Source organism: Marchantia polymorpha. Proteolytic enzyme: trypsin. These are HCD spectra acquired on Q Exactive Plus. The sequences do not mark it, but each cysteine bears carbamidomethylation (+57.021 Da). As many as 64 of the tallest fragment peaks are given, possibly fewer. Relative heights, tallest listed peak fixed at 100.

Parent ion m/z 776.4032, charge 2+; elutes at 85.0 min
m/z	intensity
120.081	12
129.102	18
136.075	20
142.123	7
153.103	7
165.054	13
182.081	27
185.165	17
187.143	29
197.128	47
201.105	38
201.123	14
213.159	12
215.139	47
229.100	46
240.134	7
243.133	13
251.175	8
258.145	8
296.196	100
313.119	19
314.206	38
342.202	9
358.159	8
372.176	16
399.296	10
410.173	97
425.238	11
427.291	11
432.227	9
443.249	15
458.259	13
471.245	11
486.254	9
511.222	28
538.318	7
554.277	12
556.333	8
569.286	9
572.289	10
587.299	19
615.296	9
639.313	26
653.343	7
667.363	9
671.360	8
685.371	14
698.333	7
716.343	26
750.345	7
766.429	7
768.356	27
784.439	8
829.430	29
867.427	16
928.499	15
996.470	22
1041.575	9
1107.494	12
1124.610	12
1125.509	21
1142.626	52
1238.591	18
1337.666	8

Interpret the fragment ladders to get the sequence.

The 2+ precursor at m/z 776.4032 corresponds to a neutral mass of 1550.792 Da.

The y-ion series, read from the C-terminus, with a start of 19.018 (water plus a proton):
y1 182.081: +163.063 = Y
y2 313.119: +131.038 = M
y3 410.173: +97.054 = P
y4 511.222: +101.049 = T
y5 639.313: +128.091 = K
y6 768.356: +129.043 = E
y7 867.427: +99.071 = V
y8 996.470: +129.043 = E
y9 1125.509: +129.039 = E
y10 1238.591: +113.082 = L/I
y11 1337.666: +99.075 = V
Last y ion to whole peptide (MH+): 214.13 = a gap (could be L/I + T, in either order)

b ladder (N-terminus first), start = proton (1.007):
b2 215.139: +214.132 = a gap (could be L/I + T, in either order)
b3 314.206: +99.067 = V
b4 427.291: +113.085 = L/I
b5 556.333: +129.042 = E
b6 685.371: +129.038 = E
b7 784.439: +99.068 = V
b9 1041.575: +257.136 = a gap (could be A + W, or E + K, or R + T, in either order)
b10 1142.626: +101.051 = T
The gap from the last b ion to the whole peptide (MH+, less water) is 391.16, which corresponds to a gap, left open

These singly charged ions give only part of the sequence: {214.132}VLEEVEKTPMY. L is written for L/I.

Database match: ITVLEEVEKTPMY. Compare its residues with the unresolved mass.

The gap of 214.132 is IT, calculated 214.132.
The peptide's calculated mass is 1550.790 Da.

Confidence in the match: 0.99
Matched peaks: y1 (182.081); y2 (313.119); y3 (410.173); y4 (511.222); y5 (639.313); y6 (768.356); y7 (867.427); y8 (996.470); y9 (1125.509); y10 (1238.591); y11 (1337.666); b2 (215.139); b3 (314.206); b4 (427.291); b5 (556.333); b6 (685.371); b7 (784.439); b9 (1041.575); b10 (1142.626); y6-H2O (750.345); y9-H2O (1107.494); b2-H2O (197.128); b3-H2O (296.196); b5-H2O (538.318); b6-H2O (667.363); b7-H2O (766.429); b10-H2O (1124.610); a2 (187.143); a4 (399.296); internal VL-CO (185.165); internal PM-CO (201.105); internal TV (201.123); internal VL (213.159); internal PM (229.100); internal EK-H2O (240.134); internal LE (243.133); internal EK (258.145); internal VLE (342.202); internal EEV (358.159); internal LEE (372.176); internal TVLE (443.249); internal VEKT (458.259); internal VLEE (471.245); internal EVEK (486.254); imm(Y) (136.075)